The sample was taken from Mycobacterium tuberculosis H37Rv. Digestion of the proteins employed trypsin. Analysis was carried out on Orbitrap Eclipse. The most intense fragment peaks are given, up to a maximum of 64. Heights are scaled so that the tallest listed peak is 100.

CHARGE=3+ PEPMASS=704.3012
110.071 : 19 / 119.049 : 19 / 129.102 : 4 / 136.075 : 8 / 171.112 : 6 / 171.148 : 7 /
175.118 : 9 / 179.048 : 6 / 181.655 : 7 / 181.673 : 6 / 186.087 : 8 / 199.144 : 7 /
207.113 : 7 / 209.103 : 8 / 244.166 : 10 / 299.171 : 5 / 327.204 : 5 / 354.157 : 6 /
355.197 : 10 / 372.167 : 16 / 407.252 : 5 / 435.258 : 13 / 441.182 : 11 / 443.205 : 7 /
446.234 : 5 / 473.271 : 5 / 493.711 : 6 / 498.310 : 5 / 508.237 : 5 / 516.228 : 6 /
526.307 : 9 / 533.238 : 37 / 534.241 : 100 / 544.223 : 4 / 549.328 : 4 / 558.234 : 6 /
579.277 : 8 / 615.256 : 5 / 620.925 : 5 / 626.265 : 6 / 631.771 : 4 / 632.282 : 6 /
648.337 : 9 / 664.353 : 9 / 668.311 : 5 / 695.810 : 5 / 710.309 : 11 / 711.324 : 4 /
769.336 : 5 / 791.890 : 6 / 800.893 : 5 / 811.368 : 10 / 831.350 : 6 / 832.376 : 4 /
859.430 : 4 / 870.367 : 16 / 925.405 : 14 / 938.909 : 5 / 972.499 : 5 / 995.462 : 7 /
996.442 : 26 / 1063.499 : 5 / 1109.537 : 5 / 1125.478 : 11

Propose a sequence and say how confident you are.
AYHAMSSTHEANTMAMMAR
Certainty: very strong

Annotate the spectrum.
175.118 = y1; 508.237 = y4; 579.277 = y5; 710.309 = y6; 811.368 = y7; 925.405 = y8; 996.442 = y9; 1125.478 = y10; 631.771 = y11^2+; 769.336 = y14^2+; 870.367 = y16^2+; 938.909 = y17^2+; 626.265 = y17^3+; 372.167 = b3; 443.205 = b4; 493.711 = b9^2+; 558.234 = b10^2+; 354.157 = b3-H2O; 831.350 = b8-H2O; 207.113 = a2; 110.071 = imm. H; 136.075 = imm. Y